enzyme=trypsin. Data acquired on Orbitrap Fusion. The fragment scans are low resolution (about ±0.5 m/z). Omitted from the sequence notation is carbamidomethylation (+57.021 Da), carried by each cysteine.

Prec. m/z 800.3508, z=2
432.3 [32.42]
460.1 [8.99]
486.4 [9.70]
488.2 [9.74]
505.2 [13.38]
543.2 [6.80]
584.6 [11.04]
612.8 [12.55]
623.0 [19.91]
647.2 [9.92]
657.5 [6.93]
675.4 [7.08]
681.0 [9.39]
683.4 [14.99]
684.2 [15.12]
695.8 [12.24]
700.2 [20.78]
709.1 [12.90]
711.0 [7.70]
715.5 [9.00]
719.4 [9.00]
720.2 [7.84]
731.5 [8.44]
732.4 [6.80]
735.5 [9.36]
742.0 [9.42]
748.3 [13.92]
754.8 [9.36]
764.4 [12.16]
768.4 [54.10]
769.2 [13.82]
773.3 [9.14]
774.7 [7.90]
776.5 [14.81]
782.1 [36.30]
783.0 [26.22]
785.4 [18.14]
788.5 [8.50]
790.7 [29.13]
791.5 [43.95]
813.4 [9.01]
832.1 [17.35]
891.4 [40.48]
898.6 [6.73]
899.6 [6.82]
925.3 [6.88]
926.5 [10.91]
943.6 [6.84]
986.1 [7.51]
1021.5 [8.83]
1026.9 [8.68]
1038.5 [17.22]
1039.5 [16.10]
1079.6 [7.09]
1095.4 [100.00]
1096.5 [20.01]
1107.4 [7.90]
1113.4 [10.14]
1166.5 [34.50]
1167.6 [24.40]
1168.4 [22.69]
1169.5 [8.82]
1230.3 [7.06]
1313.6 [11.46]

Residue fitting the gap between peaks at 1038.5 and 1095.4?
That is a gap of 56.9, so it matches glycine (G) (residue mass 57.0).

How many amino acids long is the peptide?
Its length is 15 residues.

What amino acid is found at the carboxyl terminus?
K (lysine).

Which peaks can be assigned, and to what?
432.3: y4+
675.4: y6+
776.5: y7+
891.4: y8+
1038.5: y9+
1095.4: y10+
1166.5: y11+
1313.6: y12+
505.2: b5+
709.1: b7+
925.3: b9+
543.2: y5-H2O+
488.2: b5-NH3+
1021.5: b10-H2O+ or y9-NH3+
791.5: prec-H2O++
1096.5: y10+ isotope
1167.6: y11+ isotope

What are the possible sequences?
1) NGDFAGFDTNEPTSK | 99%

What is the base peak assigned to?
It is y10+ at m/z 1095.4: the last 10 residues (GFDTNEPTSK), charge 1+.

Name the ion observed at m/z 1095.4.
m/z 1095.4 is labelled y10+, which refers to the last 10 residues (GFDTNEPTSK), charge 1+.

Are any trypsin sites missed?
Zero missed sites.